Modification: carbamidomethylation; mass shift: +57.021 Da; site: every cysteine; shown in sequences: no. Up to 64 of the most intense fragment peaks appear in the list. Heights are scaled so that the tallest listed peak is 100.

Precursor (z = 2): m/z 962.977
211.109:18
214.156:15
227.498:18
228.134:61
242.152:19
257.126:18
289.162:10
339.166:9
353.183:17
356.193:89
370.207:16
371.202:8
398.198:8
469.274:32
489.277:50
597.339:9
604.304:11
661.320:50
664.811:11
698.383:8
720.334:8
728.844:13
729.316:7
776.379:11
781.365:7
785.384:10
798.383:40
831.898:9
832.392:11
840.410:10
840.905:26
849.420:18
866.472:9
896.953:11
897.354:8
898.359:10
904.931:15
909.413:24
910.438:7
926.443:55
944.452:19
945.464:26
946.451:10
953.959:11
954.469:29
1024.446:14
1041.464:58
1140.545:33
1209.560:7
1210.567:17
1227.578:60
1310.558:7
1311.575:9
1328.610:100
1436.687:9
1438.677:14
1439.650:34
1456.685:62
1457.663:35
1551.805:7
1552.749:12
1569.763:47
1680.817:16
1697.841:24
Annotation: b2-NH3 = 211.109, internal QL-CO = 214.156, b2 = 228.134, internal QL = 242.152, internal QQ = 257.126, y2 = 289.162, b3-NH3 = 339.166, b3 = 356.193, internal QQL = 370.207, b4 = 469.274, y4 = 489.277, b5 = 597.339, y5 = 604.304, y6 = 661.320, y12^2 = 664.811, b6 = 698.383, y13-NH3^2 = 720.334, y13^2 = 728.844, y14-H2O^2 = 776.379, y7-NH3 = 781.365, y14^2 = 785.384, y7 = 798.383, y15-H2O^2 = 840.410, y15-NH3^2 = 840.905, y15^2 = 849.420, b8-H2O = 866.472, b16^2 = 896.953, y16-NH3^2 = 904.931, y8-NH3 = 909.413, y8 = 926.443, parent-H2O^2 = 953.959, parent-NH3^2 = 954.469, y9-NH3 = 1024.446, y9 = 1041.464, y10 = 1140.545, y11-H2O = 1209.560, y11-NH3 = 1210.567, y11 = 1227.578, y12-NH3 = 1311.575, y12 = 1328.610, b13 = 1436.687, y13-H2O = 1438.677, y13-NH3 = 1439.650, y13 = 1456.685, y14-NH3 = 1552.749, y14 = 1569.763, y15-NH3 = 1680.817, y15 = 1697.841
Top candidate: VQQLQTSVDQHGDSLRN
Est. probability: 99%
PTMs: none | Calculated mass: 1923.9399 Da | Share of listed intensity explained: 86% | Source protein: KRT4 protein (KRT4, A4IFP2) | Peptide ends: one end was not made by the enzyme

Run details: Species sampled: Bos taurus. Experimental condition: strain: Holstein; material: rumen epithelium. The protease used was trypsin. Fragment spectra were generated by HCD and measured on Q Exactive HF.